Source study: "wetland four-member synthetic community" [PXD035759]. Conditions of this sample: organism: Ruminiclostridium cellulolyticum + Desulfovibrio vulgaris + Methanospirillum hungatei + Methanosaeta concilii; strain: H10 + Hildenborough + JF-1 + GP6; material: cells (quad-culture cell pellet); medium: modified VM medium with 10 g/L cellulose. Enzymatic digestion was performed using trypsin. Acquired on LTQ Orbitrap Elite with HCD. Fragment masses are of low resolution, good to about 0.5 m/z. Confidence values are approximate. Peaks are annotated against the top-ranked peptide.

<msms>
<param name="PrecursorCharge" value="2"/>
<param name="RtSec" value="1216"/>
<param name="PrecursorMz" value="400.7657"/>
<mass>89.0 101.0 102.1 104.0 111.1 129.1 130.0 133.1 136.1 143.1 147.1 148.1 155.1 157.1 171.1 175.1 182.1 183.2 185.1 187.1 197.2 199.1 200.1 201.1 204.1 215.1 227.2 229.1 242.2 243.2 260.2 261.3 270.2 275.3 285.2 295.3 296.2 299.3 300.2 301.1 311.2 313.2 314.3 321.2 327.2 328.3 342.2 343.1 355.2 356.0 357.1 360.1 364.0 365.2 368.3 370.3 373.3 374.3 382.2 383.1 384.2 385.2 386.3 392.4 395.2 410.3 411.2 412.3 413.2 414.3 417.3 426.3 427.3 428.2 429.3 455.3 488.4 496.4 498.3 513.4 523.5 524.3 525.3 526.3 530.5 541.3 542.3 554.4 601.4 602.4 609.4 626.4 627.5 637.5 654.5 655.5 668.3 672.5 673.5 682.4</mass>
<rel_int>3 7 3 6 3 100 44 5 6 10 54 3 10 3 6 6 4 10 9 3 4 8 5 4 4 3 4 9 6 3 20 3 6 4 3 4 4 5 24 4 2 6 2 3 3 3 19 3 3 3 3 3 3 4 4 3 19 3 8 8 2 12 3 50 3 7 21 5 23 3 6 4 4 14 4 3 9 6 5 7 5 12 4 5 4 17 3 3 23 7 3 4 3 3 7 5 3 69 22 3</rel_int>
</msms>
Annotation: 129.1 [y1-H2O], 672.5 [y6], 147.1 [y1], 601.4 [y5], 673.5 [y6 iso1], 411.2 [b4-NH3], 260.2 [y2], 373.3 [y3], 541.3 [b5], 428.2 [b4], 524.3 [b5-NH3], 183.2 [b2-NH3], 488.4 [y4], 410.3 [b4-H2O], 602.4 [y5 iso1], 242.2 [y2-H2O], 313.2 [b3], 412.3 [b4-NH3 iso1], 525.3 [b5-NH3 iso1], 296.2 [b3-NH3], 182.1 [b2-H2O], 429.3 [b4 iso1], 295.3 [b3-H2O], 542.3 [b5 iso1], 374.3 [y3 iso1]
Proposed peptides:
- KALDLLK (confidence 95%)
Modified residues: none | Theoretical neutral mass: 799.5167 Da | Error: +0.1 ppm | Observed mass: 799.517 Da